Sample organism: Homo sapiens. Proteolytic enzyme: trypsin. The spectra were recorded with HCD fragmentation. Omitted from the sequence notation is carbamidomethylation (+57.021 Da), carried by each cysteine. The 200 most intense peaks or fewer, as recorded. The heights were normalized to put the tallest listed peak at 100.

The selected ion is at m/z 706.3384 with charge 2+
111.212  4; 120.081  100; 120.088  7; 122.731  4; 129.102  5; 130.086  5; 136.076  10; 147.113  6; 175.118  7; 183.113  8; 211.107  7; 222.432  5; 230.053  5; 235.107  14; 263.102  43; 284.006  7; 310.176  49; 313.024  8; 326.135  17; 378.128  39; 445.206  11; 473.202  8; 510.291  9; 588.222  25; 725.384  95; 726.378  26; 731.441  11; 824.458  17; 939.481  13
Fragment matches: 120.081 (imm F), 129.102 (y1-H2O+), 130.086 (y1-NH3+), 136.076 (imm Y), 147.113 (y1+), 183.113 (a2+), 211.107 (b2+), 235.107 (DF-CO internal), 263.102 (DF internal), 310.176 (y2+), 326.135 (b3+), 378.128 (DFD internal), 445.206 (a4+), 473.202 (b4+), 510.291 (y4+), 588.222 (b5+), 725.384 (y7+), 824.458 (y8+), 939.481 (y9+)
Ranked matches: {"[Gln->pyro-Glu]-QVDFDVGSASIYK": 0.99}
Mods: cyclisation to pyroglutamate on the N-terminus | Molecular formula: C64H94N14O22 | Error: -3.2 ppm | Protein match: SERTA domain-containing protein 4 (SERTAD4, Q9NUC0) | Protein positions: 243-255 | Organism: Homo sapiens